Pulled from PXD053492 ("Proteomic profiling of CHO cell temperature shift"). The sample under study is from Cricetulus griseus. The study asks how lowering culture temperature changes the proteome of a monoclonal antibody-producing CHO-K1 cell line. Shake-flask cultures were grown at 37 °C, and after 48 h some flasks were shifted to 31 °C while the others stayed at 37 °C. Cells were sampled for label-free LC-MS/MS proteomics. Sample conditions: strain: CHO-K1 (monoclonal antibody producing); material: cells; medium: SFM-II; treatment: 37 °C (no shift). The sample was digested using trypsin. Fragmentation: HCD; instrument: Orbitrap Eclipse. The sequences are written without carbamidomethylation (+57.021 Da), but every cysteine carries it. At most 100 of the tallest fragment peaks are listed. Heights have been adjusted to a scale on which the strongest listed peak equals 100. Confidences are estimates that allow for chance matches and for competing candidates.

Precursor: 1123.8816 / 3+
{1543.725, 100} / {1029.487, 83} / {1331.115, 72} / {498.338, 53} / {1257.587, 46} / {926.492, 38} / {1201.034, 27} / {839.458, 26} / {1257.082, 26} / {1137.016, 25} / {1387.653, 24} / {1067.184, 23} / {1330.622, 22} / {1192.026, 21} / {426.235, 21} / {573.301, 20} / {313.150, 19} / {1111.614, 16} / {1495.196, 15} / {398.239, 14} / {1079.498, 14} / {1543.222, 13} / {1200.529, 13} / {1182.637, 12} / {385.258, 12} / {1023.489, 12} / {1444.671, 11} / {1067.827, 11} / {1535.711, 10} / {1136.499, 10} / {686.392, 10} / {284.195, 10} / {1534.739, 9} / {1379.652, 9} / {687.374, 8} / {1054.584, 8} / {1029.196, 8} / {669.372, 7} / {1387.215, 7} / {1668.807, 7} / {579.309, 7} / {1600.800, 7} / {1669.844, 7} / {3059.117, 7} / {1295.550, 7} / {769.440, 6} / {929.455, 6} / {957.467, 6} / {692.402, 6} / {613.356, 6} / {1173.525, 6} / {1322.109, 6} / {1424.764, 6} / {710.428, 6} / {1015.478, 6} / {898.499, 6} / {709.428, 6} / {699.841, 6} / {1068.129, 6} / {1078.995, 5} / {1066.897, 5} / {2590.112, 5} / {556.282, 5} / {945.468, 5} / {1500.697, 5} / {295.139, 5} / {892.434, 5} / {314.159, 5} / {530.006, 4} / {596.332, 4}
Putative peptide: GIIPTNLFLQ(deam)DEDEDEDELAGKSPEDLPLR
Estimated confidence: 0.80
Close rivals: GIIPTNLFLQDEDEDEDELAGKSPEDLPLR picked at isotope +1, 0.05
Neutral mass: 3368.623 Da
Ion assignments, taking the likeliest candidate:
| m/z | ion |
|---|---|
| 385.258 | y3 |
| 498.338 | y4 |
| 613.356 | y5 |
| 839.458 | y7 |
| 926.492 | y8 |
| 1054.584 | y9 |
| 1111.614 | y10 |
| 1182.637 | y11 |
| 1424.764 | y13 |
| 892.434 | y16++ |
| 1078.995 | y19++ |
| 1136.499 | y20++ |
| 1201.034 | y21++ |
| 1257.587 | y22++ |
| 1331.115 | y23++ |
| 1387.653 | y24++ |
| 1444.671 | y25++ |
| 1495.196 | y26++ |
| 1543.725 | y27++ |
| 1029.487 | y27+++ |
| 284.195 | b3 |
| 596.332 | b6 |
| 709.428 | b7 |
| 1192.026 | y21-H2O++ |
| 1322.109 | y23-H2O++ |
| 1534.739 | y27-H2O++ |
| 579.309 | b6-NH3 |
| 692.402 | b7-NH3 |
| 1257.082 | b23-H2O++ |
| 295.139 | internal PTN-H2O |
| 313.150 | internal PTN |
| 426.235 | internal IPTN |
| 573.301 | internal PTNLF |
| 1079.498 | y19++ isotope |